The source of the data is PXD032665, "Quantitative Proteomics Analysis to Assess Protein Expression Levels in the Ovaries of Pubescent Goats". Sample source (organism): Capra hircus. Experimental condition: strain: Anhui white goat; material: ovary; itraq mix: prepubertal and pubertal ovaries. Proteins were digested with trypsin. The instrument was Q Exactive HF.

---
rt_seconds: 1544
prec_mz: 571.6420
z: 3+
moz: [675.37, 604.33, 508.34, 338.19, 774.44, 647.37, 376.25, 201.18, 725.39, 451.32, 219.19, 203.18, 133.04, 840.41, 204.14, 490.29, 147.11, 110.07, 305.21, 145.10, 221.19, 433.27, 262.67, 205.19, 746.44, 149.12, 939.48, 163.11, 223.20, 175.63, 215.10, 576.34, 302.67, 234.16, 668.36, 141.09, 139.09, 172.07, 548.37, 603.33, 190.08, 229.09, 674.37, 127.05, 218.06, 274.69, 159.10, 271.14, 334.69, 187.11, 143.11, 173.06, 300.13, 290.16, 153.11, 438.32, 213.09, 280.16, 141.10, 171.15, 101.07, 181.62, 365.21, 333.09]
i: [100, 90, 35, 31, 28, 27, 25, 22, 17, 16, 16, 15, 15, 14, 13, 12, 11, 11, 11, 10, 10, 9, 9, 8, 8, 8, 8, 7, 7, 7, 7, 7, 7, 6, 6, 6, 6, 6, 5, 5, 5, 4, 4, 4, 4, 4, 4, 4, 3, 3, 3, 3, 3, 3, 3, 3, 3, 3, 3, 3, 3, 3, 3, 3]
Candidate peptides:
1. [+304.2054]-AGGNAVVDGC[+57.0215]GK[+304.2054] - very strong
Chemical formula: C57[13C]14H121N21[15N]2O23S
Error: -5.5 ppm
Explained intensity: 62%
Bond coverage: 11 of 11
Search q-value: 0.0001
Labelled peaks:
m/z 133.04: imm. C(cam)
m/z 172.07: int. GN
m/z 173.06: int. DG
m/z 187.11: int. VD-CO
m/z 215.10: int. VD
m/z 218.06: int. GC[+57.0215]
m/z 229.09: int. GGN
m/z 300.13: int. GGNA
m/z 305.21: whole tag
m/z 334.69: y3^2+
m/z 376.25: b1
m/z 433.27: b2
m/z 451.32: y1
m/z 490.29: b3
m/z 508.34: y2
m/z 576.34: a4
m/z 604.33: b4
m/z 647.37: a5
m/z 668.36: y3
m/z 675.37: b5
m/z 725.39: y4
m/z 746.44: a6
m/z 774.44: b6
m/z 840.41: y5
m/z 939.48: y6